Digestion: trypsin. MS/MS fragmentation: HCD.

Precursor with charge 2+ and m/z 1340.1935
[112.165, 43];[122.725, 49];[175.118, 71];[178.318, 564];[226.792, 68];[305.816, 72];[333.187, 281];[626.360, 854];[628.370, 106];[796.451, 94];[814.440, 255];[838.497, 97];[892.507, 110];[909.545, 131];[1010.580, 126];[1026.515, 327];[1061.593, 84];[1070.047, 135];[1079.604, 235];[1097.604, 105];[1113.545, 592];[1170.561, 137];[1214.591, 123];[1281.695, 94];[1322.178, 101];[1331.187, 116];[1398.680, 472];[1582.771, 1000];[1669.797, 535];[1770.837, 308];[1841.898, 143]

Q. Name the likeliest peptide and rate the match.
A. ILLSNSPLATSPSPSTPSDSTPPVSAR
Estimated probability: 0.99

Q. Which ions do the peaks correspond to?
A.
- 175.118: y1
- 333.187: y3
- 626.360: y6
- 628.370: b6
- 814.440: y8
- 838.497: b8
- 892.507: b9-NH3
- 909.545: b9
- 1010.580: b10
- 1026.515: y21++
- 1070.047: y22++
- 1079.604: b11-H2O
- 1097.604: b11
- 1113.545: y11
- 1170.561: y24++
- 1214.591: y12
- 1281.695: b13
- 1331.187: parent-H2O++
- 1398.680: y14
- 1582.771: y16
- 1669.797: y17
- 1770.837: y18
- 1841.898: y19

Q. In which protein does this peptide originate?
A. Uncharacterized protein (FGENESH: predicted gene_14.123, A0A0K3CPU1, Rhodotorula toruloides), residues 143 to 169.